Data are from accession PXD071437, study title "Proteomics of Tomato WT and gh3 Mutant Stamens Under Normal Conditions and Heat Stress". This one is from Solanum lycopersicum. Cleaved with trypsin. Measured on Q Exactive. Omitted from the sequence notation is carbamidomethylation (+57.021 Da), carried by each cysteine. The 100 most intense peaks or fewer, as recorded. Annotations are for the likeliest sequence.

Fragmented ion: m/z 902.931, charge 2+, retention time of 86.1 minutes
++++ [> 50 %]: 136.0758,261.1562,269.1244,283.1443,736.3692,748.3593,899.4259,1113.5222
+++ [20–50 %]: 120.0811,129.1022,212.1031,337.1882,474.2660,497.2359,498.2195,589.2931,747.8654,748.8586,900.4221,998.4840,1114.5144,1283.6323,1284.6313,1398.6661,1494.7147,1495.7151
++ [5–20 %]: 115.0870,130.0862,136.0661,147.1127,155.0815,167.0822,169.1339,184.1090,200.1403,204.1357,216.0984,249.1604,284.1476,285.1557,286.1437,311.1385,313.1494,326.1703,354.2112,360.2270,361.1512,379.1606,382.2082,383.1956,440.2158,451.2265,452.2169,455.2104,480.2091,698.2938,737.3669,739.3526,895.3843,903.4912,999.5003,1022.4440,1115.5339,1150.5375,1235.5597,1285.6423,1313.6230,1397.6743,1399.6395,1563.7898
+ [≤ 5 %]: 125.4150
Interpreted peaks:
- 120.0811: immonium F
- 129.1022: y(1)-H2O
- 130.0862: y(1)-NH3
- 136.0758: immonium Y
- 147.1127: y(1)
- 184.1090: internal PN-CO
- 204.1357: y(2)
- 212.1031: internal PN
- 261.1562: y(3)
- 269.1244: internal PNG
- 283.1443: a(2)
- 284.1476: a(2) isotope
- 285.1557: internal NGI
- 311.1385: b(2)
- 360.2270: y(4)
- 382.2082: internal PNGI
- 474.2660: y(5)
- 497.2359: internal PNGID
- 589.2931: y(6)
- 736.3692: y(7)
- 737.3669: y(7) isotope
- 739.3526: y(14)-NH3 2+
- 747.8654: y(14) 2+
- 899.4259: y(8)
- 900.4221: y(8) isotope
- 998.4840: y(9)
- 1113.5222: y(10)
- 1283.6323: y(12)
- 1284.6313: y(12) isotope
- 1285.6423: y(12) 2nd isotope
- 1397.6743: y(13)
- 1494.7147: y(14)
- 1495.7151: y(14) isotope
First choice: YFPNGIDVYFDNVGGK, 0.99
Monoisotopic mass: 1803.8468 Da
Matched intensity: 68%
Cleavages seen: 13 of 15
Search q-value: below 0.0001
Precursor neutral mass: 1803.847 Da
Residues whose order the peaks leave open: Y1-F2, G5-I6